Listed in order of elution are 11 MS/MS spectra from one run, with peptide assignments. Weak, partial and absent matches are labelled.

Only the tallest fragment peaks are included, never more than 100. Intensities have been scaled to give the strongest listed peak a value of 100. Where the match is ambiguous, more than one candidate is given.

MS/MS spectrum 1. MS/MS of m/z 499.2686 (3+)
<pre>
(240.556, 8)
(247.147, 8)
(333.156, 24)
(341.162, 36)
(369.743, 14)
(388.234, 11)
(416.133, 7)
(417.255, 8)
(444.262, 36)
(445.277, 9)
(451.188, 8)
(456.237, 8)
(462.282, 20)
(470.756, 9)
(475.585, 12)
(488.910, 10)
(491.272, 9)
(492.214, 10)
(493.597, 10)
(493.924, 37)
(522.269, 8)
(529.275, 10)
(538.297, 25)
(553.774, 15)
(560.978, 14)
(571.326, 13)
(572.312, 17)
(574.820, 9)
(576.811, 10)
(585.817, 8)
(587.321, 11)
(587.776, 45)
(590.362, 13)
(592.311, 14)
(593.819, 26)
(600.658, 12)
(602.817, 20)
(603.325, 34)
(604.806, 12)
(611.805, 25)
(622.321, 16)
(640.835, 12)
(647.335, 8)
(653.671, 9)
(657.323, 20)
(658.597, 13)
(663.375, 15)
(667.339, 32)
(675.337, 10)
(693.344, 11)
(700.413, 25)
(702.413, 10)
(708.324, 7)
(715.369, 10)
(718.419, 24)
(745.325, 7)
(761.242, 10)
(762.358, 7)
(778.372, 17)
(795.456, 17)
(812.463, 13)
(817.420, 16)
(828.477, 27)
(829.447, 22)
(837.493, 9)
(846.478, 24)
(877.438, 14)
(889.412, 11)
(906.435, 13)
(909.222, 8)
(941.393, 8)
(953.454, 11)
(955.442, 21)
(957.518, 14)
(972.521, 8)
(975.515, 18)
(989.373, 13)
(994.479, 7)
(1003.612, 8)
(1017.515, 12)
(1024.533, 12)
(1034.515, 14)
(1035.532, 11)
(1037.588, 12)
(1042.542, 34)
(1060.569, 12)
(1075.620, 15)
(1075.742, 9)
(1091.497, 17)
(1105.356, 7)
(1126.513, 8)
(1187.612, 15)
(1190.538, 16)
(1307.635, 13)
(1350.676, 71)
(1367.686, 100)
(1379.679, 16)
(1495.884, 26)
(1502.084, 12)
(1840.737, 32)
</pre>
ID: KYETQQQKW[+15.9949]LK
Estimated confidence: favoured, 65%
Peaks accounted for:
590.36,y4
718.42,y5
846.48,y6
538.30,y8++
602.82,y9++
1367.69,y10
778.37,b6
906.44,b7
1034.52,b8
675.34,b10++
829.45,y6-NH3
957.52,y7-NH3
1187.61,y9-NH3
593.82,y9-H2O++
1350.68,y10-NH3
889.41,b7-NH3
493.60,precursor-NH3+++
572.31,QKW[+15.9949]L internal

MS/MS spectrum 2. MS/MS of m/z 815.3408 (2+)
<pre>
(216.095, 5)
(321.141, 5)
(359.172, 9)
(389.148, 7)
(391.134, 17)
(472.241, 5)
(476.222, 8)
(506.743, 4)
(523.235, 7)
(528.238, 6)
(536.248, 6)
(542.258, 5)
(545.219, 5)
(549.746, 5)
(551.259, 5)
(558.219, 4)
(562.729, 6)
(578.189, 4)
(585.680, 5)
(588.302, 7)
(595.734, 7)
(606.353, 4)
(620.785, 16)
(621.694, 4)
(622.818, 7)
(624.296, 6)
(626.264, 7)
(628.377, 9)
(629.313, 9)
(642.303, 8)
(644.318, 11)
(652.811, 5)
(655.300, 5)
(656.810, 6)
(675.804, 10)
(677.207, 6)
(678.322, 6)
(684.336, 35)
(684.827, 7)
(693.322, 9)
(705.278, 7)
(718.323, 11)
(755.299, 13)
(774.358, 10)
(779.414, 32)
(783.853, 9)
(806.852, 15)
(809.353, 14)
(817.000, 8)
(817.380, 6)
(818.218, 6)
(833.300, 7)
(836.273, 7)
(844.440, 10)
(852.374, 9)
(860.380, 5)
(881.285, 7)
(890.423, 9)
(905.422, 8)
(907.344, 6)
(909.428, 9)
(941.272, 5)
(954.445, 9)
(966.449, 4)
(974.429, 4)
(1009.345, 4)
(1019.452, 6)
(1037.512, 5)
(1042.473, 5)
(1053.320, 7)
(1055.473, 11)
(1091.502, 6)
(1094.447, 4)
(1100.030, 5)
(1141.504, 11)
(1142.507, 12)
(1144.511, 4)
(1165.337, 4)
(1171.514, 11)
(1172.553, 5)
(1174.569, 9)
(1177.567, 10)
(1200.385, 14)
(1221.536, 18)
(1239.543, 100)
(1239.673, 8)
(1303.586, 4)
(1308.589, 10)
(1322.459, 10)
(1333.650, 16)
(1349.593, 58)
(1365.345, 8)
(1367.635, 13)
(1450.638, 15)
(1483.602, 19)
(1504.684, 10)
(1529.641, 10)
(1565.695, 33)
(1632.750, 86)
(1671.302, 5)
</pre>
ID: DM[+15.9949]QPSM[+31.9898]ESDMALVK
Estimated confidence: outside chance, 15%
Close rivals: DM[+15.9949]QPSMESDM[+31.9898]ALVK, outside chance, 10%
Positional isomers that this scan does not fully resolve.
Peaks accounted for for the leading candidate:
1055.47,y9
528.24,y9++
1142.51,y10
1239.54,y11
1367.64,y12
391.13,b3
1200.39,b10
1483.60,b13
1221.54,y11-H2O
1349.59,y12-H2O
675.80,y12-NH3++

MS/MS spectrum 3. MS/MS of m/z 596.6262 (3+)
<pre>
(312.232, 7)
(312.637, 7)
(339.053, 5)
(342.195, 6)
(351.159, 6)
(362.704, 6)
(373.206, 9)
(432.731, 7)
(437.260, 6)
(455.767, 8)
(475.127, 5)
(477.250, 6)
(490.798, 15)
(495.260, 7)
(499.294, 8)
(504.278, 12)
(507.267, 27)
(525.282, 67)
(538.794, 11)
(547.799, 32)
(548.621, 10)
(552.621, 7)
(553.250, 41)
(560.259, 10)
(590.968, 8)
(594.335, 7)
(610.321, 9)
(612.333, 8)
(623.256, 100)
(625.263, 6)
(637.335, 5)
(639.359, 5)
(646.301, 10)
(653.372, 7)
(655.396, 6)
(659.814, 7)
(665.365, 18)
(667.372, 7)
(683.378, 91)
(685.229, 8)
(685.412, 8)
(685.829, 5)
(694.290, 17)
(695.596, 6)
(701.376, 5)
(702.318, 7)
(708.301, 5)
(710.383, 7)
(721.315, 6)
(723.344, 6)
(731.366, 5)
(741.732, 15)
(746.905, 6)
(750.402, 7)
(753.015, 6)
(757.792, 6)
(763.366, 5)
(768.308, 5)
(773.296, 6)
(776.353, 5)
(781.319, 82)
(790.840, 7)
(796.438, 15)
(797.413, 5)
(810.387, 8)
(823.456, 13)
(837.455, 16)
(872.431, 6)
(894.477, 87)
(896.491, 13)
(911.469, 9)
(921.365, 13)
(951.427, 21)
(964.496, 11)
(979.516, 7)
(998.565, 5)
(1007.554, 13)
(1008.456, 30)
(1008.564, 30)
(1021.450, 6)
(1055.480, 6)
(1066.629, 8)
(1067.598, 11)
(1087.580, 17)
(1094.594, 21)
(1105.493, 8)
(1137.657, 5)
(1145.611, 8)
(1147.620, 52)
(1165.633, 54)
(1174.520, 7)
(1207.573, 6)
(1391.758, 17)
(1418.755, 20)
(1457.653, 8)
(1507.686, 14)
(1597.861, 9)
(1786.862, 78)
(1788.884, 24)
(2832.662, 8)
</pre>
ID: RKDVPSPGGLSAPSS[+79.9663]PR
Estimated confidence: probable, 85%
Close rivals: RKDVPSPGGLSAPS[+79.9663]SPR, outside chance, 10%
Positional isomers that this scan does not fully resolve.
Precursor mass error: -8.9 ppm
Organism: Homo sapiens
Peaks accounted for for the leading candidate:
623.26,y5
694.29,y6
781.32,y7
951.43,y9
1008.46,y10
1105.49,y11
553.25,y11++
499.29,b4
683.38,b6
342.20,b6++
837.46,b8
894.48,b9
1007.55,b10
504.28,b10++
1094.59,b11
547.80,b11++
1165.63,b12
525.28,y5-H3PO4
796.44,y8-H3PO4
1174.52,y12-H2O
685.83,y14-H2O++
665.37,b6-H2O
538.79,b11-H2O++
1147.62,b12-H2O
1418.76,b15-H3PO4

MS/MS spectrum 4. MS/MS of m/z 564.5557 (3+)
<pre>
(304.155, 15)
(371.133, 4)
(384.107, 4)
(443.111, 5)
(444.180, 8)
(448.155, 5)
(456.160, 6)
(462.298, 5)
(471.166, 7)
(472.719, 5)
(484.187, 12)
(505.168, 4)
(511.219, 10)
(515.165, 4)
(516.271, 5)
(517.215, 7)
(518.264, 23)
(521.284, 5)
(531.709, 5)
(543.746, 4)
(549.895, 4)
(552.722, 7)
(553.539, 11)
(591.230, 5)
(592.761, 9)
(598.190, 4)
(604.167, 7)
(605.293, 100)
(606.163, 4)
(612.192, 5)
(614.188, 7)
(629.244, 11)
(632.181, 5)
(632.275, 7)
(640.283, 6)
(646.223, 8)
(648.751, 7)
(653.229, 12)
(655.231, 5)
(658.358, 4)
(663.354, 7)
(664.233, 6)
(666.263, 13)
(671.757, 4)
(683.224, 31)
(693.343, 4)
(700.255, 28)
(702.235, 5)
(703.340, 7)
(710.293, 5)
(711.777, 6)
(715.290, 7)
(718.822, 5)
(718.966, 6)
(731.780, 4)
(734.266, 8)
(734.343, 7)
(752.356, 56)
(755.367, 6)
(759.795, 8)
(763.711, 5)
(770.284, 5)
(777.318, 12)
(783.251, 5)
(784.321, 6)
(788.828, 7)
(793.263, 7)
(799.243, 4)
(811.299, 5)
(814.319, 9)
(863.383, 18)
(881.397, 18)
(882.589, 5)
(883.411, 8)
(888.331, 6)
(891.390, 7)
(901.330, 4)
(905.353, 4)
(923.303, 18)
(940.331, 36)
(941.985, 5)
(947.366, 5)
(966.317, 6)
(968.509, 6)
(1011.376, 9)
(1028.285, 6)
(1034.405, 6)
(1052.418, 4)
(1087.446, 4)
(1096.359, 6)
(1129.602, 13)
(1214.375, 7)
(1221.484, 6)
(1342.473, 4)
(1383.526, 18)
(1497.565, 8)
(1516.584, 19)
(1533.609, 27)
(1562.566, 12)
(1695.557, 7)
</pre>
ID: SANAEDAQEFSDVER plus an aluminium ion in place of three protons (+23.958 Da), site not determined
Estimated confidence: probable, 90%
Organism: Homo sapiens
Peaks accounted for:
518.26,y4
605.29,y5
752.36,y6
905.35,y7
517.22,y8++
552.72,y9++
710.29,y12++
1533.61,y13
940.33,b9
734.34,y6-H2O
888.33,y7-NH3
444.18,y7-H2O++
1087.45,y9-NH3
666.26,y11-NH3++
1516.58,y13-NH3
770.28,b8-NH3
923.30,b9-NH3

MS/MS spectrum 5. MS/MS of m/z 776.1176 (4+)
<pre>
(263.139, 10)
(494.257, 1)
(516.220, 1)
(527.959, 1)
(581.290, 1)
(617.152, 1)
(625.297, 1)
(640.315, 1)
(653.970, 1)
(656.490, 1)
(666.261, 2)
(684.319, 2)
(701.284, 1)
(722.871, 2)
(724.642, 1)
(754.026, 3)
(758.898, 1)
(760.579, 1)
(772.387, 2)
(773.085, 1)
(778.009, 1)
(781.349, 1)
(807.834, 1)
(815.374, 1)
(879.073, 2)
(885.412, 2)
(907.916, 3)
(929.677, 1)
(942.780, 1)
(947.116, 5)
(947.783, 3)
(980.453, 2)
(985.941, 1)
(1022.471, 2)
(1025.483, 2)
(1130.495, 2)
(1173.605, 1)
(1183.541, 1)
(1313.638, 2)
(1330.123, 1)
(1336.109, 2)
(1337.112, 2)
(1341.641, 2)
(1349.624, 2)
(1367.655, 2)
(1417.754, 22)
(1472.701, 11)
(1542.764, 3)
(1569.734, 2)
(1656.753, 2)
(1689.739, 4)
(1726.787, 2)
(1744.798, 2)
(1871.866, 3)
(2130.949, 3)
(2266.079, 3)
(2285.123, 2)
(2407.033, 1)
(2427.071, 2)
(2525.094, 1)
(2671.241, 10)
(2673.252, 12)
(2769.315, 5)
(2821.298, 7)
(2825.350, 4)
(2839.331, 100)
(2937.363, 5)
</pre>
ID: SKVVGDREN[+0.9840]GSDNLPSSAGSGDKPLSDPAPF
Estimated confidence: uncertain, 55%
Close rivals: SKVVGDRENGSDN[+0.9840]LPSSAGSGDKPLSDPAPF, outside chance, 15%
Positional isomers that this scan does not fully resolve.
Peaks accounted for for the leading candidate:
263.14,y2
1472.70,b14
1569.73,b15
907.92,b18++
1871.87,b19
2130.95,b22
2671.24,b27
1336.11,b27++
2839.33,b29
947.12,b29+++
1341.64,y14-NH3
1726.79,b17-NH3
2821.30,b29-H2O
581.29,PLSDPA internal

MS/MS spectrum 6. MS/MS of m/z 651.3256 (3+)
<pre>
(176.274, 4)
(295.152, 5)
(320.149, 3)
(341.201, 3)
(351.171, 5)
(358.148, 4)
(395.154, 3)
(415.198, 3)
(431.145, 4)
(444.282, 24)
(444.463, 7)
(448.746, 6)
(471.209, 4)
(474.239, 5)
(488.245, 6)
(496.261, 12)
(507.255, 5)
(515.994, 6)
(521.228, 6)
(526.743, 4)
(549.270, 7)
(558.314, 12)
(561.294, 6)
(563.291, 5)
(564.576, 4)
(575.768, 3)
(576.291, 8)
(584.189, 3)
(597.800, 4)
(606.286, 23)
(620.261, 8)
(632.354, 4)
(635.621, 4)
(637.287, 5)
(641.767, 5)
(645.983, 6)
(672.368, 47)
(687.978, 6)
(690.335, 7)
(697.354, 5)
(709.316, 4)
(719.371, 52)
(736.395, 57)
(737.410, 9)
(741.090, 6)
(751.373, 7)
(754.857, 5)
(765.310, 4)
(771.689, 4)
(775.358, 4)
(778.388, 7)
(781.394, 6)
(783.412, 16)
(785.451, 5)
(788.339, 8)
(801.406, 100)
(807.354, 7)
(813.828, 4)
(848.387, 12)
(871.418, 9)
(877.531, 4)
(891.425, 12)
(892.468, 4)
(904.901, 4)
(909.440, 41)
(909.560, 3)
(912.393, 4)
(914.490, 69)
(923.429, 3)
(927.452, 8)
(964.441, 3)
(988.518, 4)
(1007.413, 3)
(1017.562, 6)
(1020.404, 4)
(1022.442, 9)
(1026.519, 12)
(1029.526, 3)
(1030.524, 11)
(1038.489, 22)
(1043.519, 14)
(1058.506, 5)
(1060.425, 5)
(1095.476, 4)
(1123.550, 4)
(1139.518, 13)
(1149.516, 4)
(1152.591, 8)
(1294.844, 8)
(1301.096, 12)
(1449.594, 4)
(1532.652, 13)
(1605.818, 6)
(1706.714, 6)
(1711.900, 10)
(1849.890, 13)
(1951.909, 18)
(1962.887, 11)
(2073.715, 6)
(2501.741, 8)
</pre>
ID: KGFSEGLW[+3.9949]EIENNPTVK
Estimated confidence: probable, 90%
Precursor mass error: -7.0 ppm
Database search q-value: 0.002
Organism: Homo sapiens
Peaks accounted for:
444.28,y4
558.31,y5
672.37,y6
801.41,y7
914.49,y8
1043.52,y9
549.27,b5
606.29,b6
719.37,b7
909.44,b8
1038.49,b9
576.29,b10++
754.86,b13++
783.41,y7-H2O
448.75,y8-H2O++
1026.52,y9-NH3
891.43,b8-H2O

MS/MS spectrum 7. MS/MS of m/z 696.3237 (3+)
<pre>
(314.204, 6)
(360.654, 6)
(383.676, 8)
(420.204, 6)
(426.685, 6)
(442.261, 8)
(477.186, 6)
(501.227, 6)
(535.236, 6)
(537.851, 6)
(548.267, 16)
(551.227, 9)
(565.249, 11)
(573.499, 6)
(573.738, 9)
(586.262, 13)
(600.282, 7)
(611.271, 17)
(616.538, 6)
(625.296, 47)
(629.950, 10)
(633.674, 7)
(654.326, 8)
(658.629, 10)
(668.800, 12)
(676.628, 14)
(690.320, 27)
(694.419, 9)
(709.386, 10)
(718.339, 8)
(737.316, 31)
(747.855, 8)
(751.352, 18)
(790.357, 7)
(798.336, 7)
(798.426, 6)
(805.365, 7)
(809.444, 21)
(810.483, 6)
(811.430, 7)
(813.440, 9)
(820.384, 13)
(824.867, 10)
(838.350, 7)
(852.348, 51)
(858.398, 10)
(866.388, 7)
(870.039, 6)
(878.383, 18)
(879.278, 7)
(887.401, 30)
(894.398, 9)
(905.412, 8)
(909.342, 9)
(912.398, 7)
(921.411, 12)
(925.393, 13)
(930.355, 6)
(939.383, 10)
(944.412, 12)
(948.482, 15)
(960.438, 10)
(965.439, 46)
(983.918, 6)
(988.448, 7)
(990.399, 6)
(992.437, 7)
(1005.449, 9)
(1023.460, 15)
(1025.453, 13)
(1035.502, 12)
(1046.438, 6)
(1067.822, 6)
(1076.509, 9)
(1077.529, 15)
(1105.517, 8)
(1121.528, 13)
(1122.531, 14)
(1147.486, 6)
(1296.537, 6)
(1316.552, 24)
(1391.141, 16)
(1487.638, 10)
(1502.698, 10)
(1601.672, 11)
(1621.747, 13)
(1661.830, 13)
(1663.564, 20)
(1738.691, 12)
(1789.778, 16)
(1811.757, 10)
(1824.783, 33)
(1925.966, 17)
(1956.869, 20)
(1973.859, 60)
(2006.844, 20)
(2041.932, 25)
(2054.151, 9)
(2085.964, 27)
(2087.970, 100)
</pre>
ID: LSLQDAVSQGVIDQDM[+15.9949]ATR with an aluminium ion in place of three protons (+23.958 Da) (unlocalised)
Estimated confidence: probable, 90%
Organism: Homo sapiens
Peaks accounted for:
737.32,y6
852.35,y7
426.69,y7++
965.44,y8
1121.53,y10
625.30,y11++
668.80,y12++
718.34,y13++
887.40,y16++
1973.86,y18
658.63,y18+++
314.20,b3
442.26,b4
751.35,b7
1023.46,b10
1122.53,b11
360.65,y6-NH3++
878.38,y16-H2O++
1956.87,y18-NH3
820.38,b8-H2O
1005.45,b10-H2O
1105.52,b11-NH3
690.32,precursor-H2O+++

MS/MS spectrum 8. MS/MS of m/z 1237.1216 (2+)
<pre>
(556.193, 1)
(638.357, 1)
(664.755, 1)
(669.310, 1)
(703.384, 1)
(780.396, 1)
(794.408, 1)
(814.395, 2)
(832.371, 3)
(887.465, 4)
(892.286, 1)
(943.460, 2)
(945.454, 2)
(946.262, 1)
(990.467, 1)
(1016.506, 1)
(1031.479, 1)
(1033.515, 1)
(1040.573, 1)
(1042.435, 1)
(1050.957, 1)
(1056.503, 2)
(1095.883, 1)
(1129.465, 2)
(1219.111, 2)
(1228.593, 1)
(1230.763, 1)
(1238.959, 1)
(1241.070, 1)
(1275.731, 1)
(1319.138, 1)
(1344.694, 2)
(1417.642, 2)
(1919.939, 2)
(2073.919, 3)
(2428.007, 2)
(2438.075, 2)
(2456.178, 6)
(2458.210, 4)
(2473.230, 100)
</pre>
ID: GVSGEDSSLLLATQVEGQATNLQR
Estimated confidence: uncertain, 60%
Peaks accounted for:
887.47,y8
1016.51,y9
1344.69,y12
832.37,b9
945.45,b10
1228.59,precursor-NH3++

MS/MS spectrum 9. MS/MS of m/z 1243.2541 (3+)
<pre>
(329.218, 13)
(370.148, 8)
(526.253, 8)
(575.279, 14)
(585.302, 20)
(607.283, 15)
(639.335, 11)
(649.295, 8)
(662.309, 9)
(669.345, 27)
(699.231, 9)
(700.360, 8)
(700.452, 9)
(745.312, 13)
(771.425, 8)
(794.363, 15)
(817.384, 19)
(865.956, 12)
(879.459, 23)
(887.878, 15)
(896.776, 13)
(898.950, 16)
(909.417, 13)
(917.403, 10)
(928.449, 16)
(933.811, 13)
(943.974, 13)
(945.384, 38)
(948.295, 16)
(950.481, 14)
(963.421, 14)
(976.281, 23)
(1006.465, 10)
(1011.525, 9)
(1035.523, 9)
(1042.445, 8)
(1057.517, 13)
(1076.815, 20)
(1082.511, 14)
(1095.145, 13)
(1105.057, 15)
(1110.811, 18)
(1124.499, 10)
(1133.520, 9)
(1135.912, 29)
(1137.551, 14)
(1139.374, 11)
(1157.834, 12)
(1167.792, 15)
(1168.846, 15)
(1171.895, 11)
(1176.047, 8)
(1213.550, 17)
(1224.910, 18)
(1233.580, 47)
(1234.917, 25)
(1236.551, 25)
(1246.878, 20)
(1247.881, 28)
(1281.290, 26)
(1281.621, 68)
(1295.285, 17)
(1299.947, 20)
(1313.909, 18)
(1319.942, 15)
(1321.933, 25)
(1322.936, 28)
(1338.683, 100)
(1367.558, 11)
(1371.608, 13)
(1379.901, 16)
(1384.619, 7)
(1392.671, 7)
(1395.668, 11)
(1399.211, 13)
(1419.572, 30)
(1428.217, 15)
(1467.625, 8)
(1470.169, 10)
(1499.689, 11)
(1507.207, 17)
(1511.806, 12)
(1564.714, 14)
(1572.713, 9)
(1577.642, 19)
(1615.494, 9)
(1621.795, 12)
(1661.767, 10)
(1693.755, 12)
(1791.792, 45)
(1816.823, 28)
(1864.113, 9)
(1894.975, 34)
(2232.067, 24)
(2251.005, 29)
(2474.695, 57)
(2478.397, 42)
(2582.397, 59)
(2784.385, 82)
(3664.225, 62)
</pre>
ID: AEPM[+15.9949]PSASSAPPASSLYSSPVNSSAPLAEDIDPELAR
Estimated confidence: outside chance, 30%
Close rivals: AEP[+15.9949]MPSASSAPPASSLYSSPVNSSAPLAEDIDPELAR, outside chance, 5%
Positional isomers that this scan does not fully resolve.
Peaks accounted for for the leading candidate:
700.36,y6
1057.52,y9
1338.68,y12
898.95,y17++
945.38,b10
1042.45,b11
917.40,a10

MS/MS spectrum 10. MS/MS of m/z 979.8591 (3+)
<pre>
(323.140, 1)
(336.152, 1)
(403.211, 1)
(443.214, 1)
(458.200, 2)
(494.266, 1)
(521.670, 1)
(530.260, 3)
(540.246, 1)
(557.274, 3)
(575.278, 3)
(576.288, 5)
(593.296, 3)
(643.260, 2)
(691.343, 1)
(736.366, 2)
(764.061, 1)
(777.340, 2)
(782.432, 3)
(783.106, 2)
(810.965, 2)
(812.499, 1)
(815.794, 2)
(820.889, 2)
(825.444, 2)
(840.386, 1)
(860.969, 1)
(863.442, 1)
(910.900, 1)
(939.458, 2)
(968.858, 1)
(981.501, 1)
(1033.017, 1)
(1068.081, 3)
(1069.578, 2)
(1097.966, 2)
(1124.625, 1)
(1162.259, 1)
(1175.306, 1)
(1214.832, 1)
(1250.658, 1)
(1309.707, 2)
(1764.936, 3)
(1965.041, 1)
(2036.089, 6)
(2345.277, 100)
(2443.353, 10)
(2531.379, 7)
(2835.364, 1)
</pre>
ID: none found

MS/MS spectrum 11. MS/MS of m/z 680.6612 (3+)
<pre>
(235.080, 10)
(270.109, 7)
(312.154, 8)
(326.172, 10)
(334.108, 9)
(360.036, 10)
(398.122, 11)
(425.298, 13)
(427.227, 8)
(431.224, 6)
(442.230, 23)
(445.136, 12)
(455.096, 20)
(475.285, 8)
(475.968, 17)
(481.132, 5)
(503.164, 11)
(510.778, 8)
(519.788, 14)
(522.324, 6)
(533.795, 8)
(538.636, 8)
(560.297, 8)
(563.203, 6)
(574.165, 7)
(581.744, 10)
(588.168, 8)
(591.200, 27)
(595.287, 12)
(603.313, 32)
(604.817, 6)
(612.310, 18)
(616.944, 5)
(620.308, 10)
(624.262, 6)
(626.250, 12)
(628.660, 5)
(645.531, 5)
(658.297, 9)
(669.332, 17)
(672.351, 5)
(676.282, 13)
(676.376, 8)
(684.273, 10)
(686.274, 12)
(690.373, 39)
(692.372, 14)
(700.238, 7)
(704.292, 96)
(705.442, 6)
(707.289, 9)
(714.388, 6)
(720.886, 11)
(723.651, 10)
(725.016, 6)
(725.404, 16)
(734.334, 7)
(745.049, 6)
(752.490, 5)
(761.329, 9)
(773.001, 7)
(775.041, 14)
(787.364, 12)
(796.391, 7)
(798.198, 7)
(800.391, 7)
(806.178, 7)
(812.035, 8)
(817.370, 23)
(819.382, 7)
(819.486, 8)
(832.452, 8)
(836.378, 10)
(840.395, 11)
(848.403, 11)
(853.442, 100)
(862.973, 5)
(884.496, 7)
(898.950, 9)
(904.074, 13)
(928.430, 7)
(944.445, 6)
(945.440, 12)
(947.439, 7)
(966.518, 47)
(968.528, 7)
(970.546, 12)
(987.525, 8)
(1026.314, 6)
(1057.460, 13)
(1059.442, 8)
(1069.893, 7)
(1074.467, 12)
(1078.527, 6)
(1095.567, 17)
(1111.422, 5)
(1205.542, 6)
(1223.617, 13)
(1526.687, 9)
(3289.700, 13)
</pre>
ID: N[+0.9840]M[+15.9949]AEQIIQEIYSQIQSK
Estimated confidence: probable, 85%
Precursor mass error: -12.9 ppm
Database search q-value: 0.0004
Organism: Homo sapiens
Peaks accounted for:
475.29,y4
690.37,y6
853.44,y7
427.23,y7++
966.52,y8
1095.57,y9
1223.62,y10
612.31,y10++
725.40,y12++
334.11,b3
591.20,b5
704.29,b6
817.37,b7
945.44,b8
1074.47,b9
672.35,y6-H2O
1078.53,y9-NH3
603.31,y10-H2O++
270.11,b3-CH4SO
445.14,b4-H2O
686.27,b6-H2O
1057.46,b9-NH3
442.23,AEQI internal

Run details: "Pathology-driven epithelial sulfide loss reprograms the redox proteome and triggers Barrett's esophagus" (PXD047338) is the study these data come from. The biological source of the sample is Homo sapiens. Biopsies lysed in HEN buffer with NBF-Cl; persulfidated proteins enriched (dimedone-based switch) or total proteome after methanol/chloroform precipitation; trypsin digestion, HLB desalting; nanoLC C18 gradient, timsTOF Pro 2 PASEF DDA; PEAKS Online. Conditions of this sample: material: esophageal biopsy. Digestion of the proteins employed trypsin. Instrument of acquisition: timsTOF Pro 2.